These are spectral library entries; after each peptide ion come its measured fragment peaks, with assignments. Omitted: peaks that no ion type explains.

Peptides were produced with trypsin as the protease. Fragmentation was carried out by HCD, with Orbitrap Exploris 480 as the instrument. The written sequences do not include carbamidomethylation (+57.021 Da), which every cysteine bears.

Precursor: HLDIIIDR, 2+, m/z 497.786
110.070 100 immonium H
112.086 8 immonium R-NH3
158.091 20 y(1)-NH3
175.118 47 y(1)
223.154 41 a(2)
251.148 30 b(2)
366.175 7 b(3)
629.393 18 y(5)
744.419 48 y(6)
857.504 30 y(7)
Conf.: strong

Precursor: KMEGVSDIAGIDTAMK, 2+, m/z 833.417
129.101 100 y(1)-H2O
130.085 15 y(1)-NH3
147.112 37 y(1)
278.150 12 y(2)
300.153 8 internal DIA
389.183 7 b(3)
450.238 11 y(4)
565.260 10 y(5)
735.367 10 y(7)
806.402 18 y(8)
824.397 11 parent-H2O 2+
931.449 8 b(9)
988.474 9 b(10)
1101.557 7 b(11)
1121.537 25 y(11)
1216.575 7 b(12)
1277.634 12 y(13)
1406.678 14 y(14)
1537.699 8 y(15)
Conf.: very strong

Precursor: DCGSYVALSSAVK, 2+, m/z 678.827
129.101 100 y(1)-H2O
130.086 16 y(1)-NH3
133.042 6 immonium C(cam)
136.075 44 immonium Y
147.112 35 y(1)
240.132 8 internal SAV-H2O
246.181 11 y(2)
248.068 14 a(2)
258.144 6 internal SAV
276.064 32 b(2)
317.216 6 y(3)
333.082 10 b(3)
402.104 17 b(4)-H2O
404.248 12 y(4)
420.115 8 b(4)
491.280 18 y(5)
604.367 14 y(6)
675.400 44 y(7)
774.466 30 y(8)
937.534 18 y(9)
1024.559 10 y(10)
1081.582 36 y(11)
Conf.: very strong

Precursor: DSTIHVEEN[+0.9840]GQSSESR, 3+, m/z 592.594
110.071 91 immonium H
158.093 10 y(1)-NH3
175.071 46 a(2)
175.119 40 y(1)
186.088 8 internal GQ
203.066 14 b(2)
209.140 9 internal HV-CO
237.135 15 internal HV
245.124 8 y(2)-NH3
262.151 48 y(2)
286.104 14 b(3)-H2O
338.155 13 y(6)-H2O 2+
352.199 9 internal TIH
391.193 21 y(3)
478.225 46 y(4)
495.221 8 internal HVEE
554.257 26 b(5)
565.256 100 y(5)
653.326 19 b(6)
676.296 12 y(6)-NH3
693.313 17 y(6)
733.310 12 y(7)-NH3
750.343 16 y(7)
782.368 21 b(7)
848.345 11 y(8)-NH3
865.366 15 y(8)
888.386 21 parent 2+
911.409 23 b(8)
1083.464 11 b(10)
Conf.: very strong